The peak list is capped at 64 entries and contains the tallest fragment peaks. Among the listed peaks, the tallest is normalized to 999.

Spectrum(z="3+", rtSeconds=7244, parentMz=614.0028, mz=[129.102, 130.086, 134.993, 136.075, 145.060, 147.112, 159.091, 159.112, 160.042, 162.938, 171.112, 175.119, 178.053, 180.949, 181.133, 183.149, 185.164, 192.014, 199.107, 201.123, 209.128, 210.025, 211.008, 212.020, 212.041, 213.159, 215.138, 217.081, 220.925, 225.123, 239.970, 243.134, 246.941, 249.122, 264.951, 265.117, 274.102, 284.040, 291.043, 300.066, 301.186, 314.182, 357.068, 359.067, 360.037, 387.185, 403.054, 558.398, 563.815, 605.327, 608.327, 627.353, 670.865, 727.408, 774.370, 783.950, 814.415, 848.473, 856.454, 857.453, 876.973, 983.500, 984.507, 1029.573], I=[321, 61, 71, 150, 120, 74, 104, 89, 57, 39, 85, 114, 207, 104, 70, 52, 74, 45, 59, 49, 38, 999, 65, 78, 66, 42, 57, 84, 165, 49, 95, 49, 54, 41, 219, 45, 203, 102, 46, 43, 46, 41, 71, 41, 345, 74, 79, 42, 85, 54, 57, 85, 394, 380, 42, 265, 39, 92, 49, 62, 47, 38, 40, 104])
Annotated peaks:
145.06,b2+
175.12,y1+
274.10,b3+
314.18,y5++
387.19,b4+
608.33,prec-NH3+++
627.35,y5+
670.87,y11++
727.41,y12++
783.95,y13++
848.47,y14++
876.97,y15++
984.51,y8+
Candidate peptides:
1) SGELISLREEVTHLTR (99%)
Mods: none | Precursor error: +0.8 ppm | Backbone bonds with an ion: 8 of 15 | Protein match: Sperm-associated antigen 5 (SPAG5, Q96R06) | Precursor neutral mass: 1838.987 Da

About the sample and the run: Species listed for the study: Homo sapiens and Mus musculus. Cleavage enzyme: trypsin. Analysis was carried out on Q Exactive.